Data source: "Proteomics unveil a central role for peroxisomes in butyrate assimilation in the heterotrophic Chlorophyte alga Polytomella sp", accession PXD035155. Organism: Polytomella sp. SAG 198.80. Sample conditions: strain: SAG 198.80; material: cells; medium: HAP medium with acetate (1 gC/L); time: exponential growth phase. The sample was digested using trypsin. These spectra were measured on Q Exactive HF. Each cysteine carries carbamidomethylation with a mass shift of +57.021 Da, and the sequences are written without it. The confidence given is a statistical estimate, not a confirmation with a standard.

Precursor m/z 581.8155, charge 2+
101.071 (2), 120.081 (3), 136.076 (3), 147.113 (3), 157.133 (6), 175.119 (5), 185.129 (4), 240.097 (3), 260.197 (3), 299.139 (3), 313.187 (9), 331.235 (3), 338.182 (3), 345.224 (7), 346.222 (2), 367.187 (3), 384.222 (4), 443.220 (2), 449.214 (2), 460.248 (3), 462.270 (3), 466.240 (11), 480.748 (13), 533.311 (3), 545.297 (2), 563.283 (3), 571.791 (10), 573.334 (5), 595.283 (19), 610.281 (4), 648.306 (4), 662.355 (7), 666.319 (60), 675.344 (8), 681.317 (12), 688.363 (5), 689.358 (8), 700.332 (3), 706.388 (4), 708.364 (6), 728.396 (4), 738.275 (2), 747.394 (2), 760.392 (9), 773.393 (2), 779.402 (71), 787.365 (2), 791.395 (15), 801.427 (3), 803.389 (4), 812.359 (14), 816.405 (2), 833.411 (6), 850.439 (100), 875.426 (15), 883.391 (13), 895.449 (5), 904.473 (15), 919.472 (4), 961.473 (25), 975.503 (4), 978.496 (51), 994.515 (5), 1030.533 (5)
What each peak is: y1 at 175.119, y2 at 338.182, y3 at 466.240, y4 at 595.283, y5 at 666.319, y6 at 779.402, y7 at 850.439, y8 at 978.496, b2 at 185.129, b3 at 313.187, b4 at 384.222, y3-NH3 at 449.214, y5-H2O at 648.306, y7-NH3 at 833.411, y8-NH3 at 961.473, y8-H2O(2+) at 480.748, a2 at 157.133, Imm-Q at 101.071, Imm-Y at 136.076
ID: ALQALAEQYR
Certainty: 0.99
Modifications: none; Elemental formula: C51H83N15O16; Monoisotopic mass: 1161.6142 Da; Mass error: +1.9 ppm; Explained intensity: 62%; Source protein: Uncharacterized protein (PPAR00522_LOCUS15349, A0A7S0VA47); Residues the ladder does not order: A1-L2